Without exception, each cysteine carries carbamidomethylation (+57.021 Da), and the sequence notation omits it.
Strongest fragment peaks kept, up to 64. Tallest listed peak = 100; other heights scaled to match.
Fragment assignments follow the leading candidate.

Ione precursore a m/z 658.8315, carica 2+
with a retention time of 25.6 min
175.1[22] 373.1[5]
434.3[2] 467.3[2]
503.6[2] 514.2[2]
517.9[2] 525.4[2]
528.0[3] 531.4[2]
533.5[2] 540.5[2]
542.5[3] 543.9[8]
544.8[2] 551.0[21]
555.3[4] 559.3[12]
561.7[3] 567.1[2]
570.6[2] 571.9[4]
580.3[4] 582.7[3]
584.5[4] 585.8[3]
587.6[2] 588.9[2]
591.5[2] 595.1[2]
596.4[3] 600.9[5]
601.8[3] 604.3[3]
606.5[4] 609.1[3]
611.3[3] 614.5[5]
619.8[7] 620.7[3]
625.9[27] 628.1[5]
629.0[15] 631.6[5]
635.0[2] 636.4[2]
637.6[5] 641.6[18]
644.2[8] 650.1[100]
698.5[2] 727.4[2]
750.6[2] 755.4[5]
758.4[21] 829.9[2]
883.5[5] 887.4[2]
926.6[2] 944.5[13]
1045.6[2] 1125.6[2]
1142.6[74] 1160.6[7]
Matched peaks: 650.1 = precursor-H2O^2+, 1142.6 = b11, 175.1 = y1, 758.4 = y7, 551.0 = y10^2+, 944.5 = y9, 559.3 = b5, 373.1 = b3, 755.4 = b7, 883.5 = b8, 727.4 = a7, 434.3 = y4, 926.6 = y9-H2O
Call: SERGEPVKSGDR (confidence 99%)
Modified residues: none
Formula: C52H89N19O21
Mass error: +0.3 ppm
Precursor neutral mass: 1315.648 Da

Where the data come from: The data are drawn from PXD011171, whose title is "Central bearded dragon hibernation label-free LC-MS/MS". Species of origin: Pogona vitticeps. The study profiles transcriptome and proteome changes across the hibernation season in a reptile, the central bearded dragon. Brain, heart and skeletal muscle were taken from three male animals per time point; proteomics compared late hibernation with 2 months post-arousal using label-free quantification. Proteolysis was carried out with trypsin. The instrument in this experiment was Orbitrap Fusion Lumos. Fragment m/z values are accurate only to about 0.5.